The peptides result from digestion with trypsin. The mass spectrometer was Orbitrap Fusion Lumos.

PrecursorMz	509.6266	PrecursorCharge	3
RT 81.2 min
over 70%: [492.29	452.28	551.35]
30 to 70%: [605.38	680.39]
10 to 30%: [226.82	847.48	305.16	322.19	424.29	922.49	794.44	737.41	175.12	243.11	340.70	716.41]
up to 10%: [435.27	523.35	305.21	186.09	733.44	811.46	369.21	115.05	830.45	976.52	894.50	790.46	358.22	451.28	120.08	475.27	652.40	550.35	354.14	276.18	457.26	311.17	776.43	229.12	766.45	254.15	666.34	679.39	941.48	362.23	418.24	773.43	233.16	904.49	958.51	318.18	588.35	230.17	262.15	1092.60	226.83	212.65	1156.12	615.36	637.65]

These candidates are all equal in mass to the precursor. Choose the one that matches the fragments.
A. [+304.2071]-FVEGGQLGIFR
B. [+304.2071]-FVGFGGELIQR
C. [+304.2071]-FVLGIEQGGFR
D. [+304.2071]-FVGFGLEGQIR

The answer is A.

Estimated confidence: very strong, 99%
Peaks accounted for: 175.12 y_1, 322.19 y_2, 435.27 y_3, 492.29 y_4, 605.38 y_5, 733.44 y_6, 790.46 y_7, 847.48 y_8, 976.52 y_9, 452.28 b_1, 551.35 b_2, 680.39 b_3, 737.41 b_4, 794.44 b_5, 922.49 b_6, 1092.60 b_8, 305.16 y_2-17, 418.24 y_3-17, 475.27 y_4-17, 588.35 y_5-17, 716.41 y_6-17, 773.43 y_7-17, 830.45 y_8-17, 958.51 y_9-18, 776.43 b_5-18, 904.49 b_6-18, 424.29 a_1, 523.35 a_2, 652.40 a_3, 766.45 a_5, 894.50 a_6, 115.05 internal GG, 186.09 internal GQ, 229.12 internal VE, 243.11 internal GGQ, 318.18 internal GIF, 120.08 immonium F, 305.21 intact tag